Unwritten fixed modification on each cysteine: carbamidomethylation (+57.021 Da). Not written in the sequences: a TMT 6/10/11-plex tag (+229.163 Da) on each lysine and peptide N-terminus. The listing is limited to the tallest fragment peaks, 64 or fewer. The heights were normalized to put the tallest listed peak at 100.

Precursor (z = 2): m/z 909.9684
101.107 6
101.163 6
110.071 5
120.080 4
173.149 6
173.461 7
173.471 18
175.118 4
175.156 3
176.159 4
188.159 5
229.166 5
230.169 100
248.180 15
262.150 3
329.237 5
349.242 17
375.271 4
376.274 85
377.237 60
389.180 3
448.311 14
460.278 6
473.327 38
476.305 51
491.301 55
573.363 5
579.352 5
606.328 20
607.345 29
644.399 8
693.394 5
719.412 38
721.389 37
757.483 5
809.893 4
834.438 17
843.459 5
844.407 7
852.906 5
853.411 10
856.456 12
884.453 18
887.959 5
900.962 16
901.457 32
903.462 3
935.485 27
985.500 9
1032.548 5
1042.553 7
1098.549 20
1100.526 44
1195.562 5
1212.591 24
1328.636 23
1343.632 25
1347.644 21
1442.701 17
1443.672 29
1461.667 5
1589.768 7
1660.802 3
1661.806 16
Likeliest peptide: FVMNYTDIDDK
Estimated probability: 0.99
Lower-ranked matches: none close
Elemental formula: C76[13C]8H129N15[15N]2O25S
Precursor error: -2.9 ppm
Intensity explained: 76%
Bond coverage: 10 of 10
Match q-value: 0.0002
Protein: cysteine--tRNA ligase (CTHT_0064250, G0SEM2)
Residues: 172-182
Organism: Chaetomium thermophilum
Order not fixed by the main ion series: none
Fragment annotation:
230.169  intact tag
376.274  y(1)
377.237  b(1)
491.301  y(2)
476.305  b(2)
1100.526  b(7)
719.412  y(4)
721.389  b(4)
901.457  parent-17^2
1443.672  b(10)
607.345  b(3)
935.485  y(6)
1343.632  y(9)
1212.591  y(8)
1328.636  b(9)
606.328  y(3)
1098.549  y(7)
884.453  b(5)
349.242  a(1)
1442.701  y(10)
834.438  y(5)
900.962  parent-18^2
448.311  a(2)
856.456  a(5)
985.500  b(6)
1195.562  y(8)-17
579.352  a(3)
693.394  a(4)
120.080  imm. F

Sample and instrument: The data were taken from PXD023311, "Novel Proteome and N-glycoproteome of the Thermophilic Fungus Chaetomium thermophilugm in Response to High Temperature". Origin (species): Thermochaetoides thermophila. Sample conditions: strain: CGMCC 3.17990; material: mycelium; medium: CCM medium; time: 3 days growth; temperature: 30, 50 and 55 °C mixed in one TMT set; fraction: 14. The sample was digested using trypsin. For these measurements the instrument was Q Exactive Plus and fragmentation was done by HCD.